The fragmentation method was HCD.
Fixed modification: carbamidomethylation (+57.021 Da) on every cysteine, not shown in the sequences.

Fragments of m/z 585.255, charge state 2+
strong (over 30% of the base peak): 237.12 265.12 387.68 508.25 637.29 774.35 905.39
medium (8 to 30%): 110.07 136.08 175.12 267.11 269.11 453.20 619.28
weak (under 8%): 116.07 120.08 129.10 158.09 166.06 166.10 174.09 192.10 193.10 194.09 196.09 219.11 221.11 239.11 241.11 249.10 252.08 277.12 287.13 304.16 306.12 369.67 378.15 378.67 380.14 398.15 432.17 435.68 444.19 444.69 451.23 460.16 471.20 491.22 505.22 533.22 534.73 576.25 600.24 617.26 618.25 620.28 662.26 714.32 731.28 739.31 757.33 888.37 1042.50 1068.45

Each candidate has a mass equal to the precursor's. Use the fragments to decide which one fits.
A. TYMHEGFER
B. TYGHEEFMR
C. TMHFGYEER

A.

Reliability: very high
Peaks accounted for: 110.07: immonium H; 120.08: immonium F; 136.08: immonium Y; 158.09: y1-NH3; 175.12: y1; 237.12: a2; 241.11: int MH-CO; 265.12: b2; 267.11: b4^2+; 269.11: int MH; 277.12: int FE; 287.13: y2-NH3; 304.16: y2; 378.15: b3-H2O; 378.67: y6-H2O^2+; 380.14: int MHE-H2O; 387.68: y6^2+; 398.15: int MHE; 432.17: int YMH; 444.19: y7-H2O^2+; 444.69: y7-NH3^2+; 451.23: y3; 453.20: y7^2+; 471.20: int HEGF; 491.22: y4-NH3; 505.22: a4; 508.25: y4; 533.22: b4; 534.73: y8^2+; 576.25: parent-H2O^2+; 619.28: y5-H2O; 637.29: y5; 662.26: b5; 757.33: y6-NH3; 774.35: y6; 888.37: y7-NH3; 905.39: y7; 1068.45: y8